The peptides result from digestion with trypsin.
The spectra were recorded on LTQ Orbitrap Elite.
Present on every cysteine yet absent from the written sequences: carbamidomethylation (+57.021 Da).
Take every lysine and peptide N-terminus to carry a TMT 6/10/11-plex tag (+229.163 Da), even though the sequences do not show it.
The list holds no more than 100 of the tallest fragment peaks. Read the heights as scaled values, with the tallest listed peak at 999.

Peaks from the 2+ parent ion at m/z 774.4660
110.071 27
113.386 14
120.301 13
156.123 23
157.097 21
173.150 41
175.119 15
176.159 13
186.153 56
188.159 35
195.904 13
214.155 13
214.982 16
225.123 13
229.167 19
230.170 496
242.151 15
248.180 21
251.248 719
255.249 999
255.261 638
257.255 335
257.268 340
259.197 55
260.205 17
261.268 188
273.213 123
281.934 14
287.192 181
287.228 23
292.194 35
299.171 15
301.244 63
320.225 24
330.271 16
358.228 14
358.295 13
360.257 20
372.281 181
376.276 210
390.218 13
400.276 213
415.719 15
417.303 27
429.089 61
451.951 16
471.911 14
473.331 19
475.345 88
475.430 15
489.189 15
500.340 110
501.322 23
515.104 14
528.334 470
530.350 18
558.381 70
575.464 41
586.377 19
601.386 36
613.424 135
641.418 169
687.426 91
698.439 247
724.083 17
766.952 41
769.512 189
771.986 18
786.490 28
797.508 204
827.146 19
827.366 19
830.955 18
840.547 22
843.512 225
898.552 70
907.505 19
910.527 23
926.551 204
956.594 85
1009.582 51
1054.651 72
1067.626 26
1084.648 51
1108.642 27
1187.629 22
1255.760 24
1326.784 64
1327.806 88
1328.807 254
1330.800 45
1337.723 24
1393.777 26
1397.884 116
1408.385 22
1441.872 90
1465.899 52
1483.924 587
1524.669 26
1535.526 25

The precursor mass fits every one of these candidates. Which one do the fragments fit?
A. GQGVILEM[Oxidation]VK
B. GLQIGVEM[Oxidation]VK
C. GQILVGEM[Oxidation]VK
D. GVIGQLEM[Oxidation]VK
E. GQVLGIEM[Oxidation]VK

Selected: B, GLQIGVEM[Oxidation]VK. The b and y ions that match come to 5 for A, 10 for B, 8 for C, 5 for D and 5 for E.

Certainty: almost certain, 99%
Annotated peaks:
230.170	cleaved tag
259.197	a1
287.192	b1
299.171	internal QIG
372.281	a2
376.276	y1
400.276	b2
475.345	y2
500.340	a3
528.334	b3
558.381	y3-CH4SO
613.424	a4
641.418	b4
687.426	y4-CH4SO
698.439	b5
769.512	a6
786.490	y5-CH4SO
797.508	b6
843.512	y6-CH4SO
898.552	a7
907.505	y6
926.551	b7
956.594	y7-CH4SO
1009.582	b8-CH4SO